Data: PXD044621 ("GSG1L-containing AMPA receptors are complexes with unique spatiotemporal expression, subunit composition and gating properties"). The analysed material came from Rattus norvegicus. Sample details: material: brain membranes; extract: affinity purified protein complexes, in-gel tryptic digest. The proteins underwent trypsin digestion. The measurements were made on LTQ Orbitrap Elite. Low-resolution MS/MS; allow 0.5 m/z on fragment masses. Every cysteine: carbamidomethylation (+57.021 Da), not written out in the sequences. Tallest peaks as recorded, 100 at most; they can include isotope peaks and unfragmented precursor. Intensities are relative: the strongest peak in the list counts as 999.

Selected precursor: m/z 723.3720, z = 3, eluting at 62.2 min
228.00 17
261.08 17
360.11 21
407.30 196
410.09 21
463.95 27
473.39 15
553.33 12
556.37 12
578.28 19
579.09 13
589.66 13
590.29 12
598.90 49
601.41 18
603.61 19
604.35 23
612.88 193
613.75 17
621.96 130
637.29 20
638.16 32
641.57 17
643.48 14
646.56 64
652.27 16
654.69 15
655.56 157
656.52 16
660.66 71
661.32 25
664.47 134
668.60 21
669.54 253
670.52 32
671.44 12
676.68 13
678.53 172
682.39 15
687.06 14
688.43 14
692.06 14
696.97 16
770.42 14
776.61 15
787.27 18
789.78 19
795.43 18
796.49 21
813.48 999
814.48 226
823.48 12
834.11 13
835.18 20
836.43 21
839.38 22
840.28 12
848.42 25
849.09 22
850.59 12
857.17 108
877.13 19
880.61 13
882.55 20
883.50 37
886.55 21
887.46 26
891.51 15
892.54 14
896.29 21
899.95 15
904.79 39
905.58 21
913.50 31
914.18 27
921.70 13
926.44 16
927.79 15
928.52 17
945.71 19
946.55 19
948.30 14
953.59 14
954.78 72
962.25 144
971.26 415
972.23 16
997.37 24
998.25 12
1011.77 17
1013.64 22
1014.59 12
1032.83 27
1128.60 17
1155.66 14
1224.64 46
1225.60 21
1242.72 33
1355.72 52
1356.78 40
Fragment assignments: y7 at 813.48 | y7++ at 407.30 | y8++ at 463.95 | y9 at 1013.64 | y16++ at 857.17 | y17++ at 913.50 | y18++ at 971.26 | b8 at 836.43 | b12 at 1242.72 | b12++ at 621.96 | b13 at 1355.72 | b13++ at 678.53 | b18++ at 954.78 | y7-NH3 at 796.49 | y18-H2O++ at 962.25 | b12-H2O at 1224.64 | b12-H2O++ at 612.88 | b13-H2O++ at 669.54 | y7 iso1 at 814.48 | y9 iso1 at 1014.59 | b13 iso1 at 1356.78
Hits:
- NLS[Formyl]LSGHVGFDSLPDQLVNK 75%
- [Formyl]-NLSLSGHVGFDSLPDQLVNK 5%
- NLSLS[Formyl]GHVGFDSLPDQLVNK 5%
The doubt is over which residue is modified.
Observed mass: 2167.094 Da